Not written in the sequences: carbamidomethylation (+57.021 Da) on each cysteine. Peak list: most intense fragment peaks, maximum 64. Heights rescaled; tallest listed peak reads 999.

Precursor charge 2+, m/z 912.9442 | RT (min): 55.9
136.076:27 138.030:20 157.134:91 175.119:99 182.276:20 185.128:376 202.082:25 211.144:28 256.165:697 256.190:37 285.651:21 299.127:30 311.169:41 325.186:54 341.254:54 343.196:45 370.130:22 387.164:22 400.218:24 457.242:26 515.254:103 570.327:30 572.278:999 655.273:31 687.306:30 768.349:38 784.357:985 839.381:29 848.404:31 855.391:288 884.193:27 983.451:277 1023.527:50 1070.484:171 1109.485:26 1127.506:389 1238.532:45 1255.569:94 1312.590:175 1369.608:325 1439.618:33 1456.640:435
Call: LAALSGGQGSGAAPDGPNER
Probability: 99%
Modifications: none | Monoisotopic mass: 1823.8762 Da | Precursor mass error: -1.3 ppm | Neutral mass: 1823.874 Da
Fragment annotation: a2 (157.134), y1 (175.119), b2 (185.128), int. SGG (202.082), b3 (256.165), int. AALS (343.196), y4 (515.254), b7 (570.327), y5 (572.278), y6 (687.306), y7 (784.357), y8 (855.391), y10 (983.451), b13-H2O (1023.527), y11 (1070.484), y12-H2O (1109.485), y12 (1127.506), y13-NH3 (1238.532), y13 (1255.569), y14 (1312.590), y15 (1369.608), y16-NH3 (1439.618), y16 (1456.640)

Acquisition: The sample material stems from Mus musculus. Proteins were proteolysed with trypsin. The mass spectrometer used was Q Exactive Plus, with HCD as the fragmentation method.